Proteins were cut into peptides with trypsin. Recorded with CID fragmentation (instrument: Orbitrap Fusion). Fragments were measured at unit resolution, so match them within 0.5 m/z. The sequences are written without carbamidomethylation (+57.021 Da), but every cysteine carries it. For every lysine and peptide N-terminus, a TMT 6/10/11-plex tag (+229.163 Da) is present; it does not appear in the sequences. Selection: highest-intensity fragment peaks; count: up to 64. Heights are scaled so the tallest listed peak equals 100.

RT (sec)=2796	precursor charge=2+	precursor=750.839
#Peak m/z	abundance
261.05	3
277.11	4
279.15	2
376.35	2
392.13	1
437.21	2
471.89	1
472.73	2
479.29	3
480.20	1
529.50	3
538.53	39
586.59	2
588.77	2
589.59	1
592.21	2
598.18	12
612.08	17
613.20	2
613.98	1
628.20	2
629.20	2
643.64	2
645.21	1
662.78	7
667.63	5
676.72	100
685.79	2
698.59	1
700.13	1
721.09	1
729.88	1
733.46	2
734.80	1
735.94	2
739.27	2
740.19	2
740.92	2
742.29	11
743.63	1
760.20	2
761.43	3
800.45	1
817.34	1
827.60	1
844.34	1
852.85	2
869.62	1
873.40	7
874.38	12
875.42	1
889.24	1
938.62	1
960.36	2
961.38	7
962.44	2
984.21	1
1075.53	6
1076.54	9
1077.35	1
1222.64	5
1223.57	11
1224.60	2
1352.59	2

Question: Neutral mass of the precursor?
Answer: Evaluating 2 × (m/z − 1.00728) gives 1499.663 Da.

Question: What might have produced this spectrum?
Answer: HMDFLSDFEM 99%

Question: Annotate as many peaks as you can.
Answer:
628.20: y5
760.20: b4
873.40: b5
437.21: b5^2+
960.36: b6
1075.53: b7
538.53: b7^2+
1222.64: b8
612.08: b8^2+
676.72: b9^2+
261.05: y2-H2O

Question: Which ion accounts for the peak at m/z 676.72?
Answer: Peak at m/z 676.72, assigned b9^2+: the first 9 residues (HMDFLSDFE), charge 2+.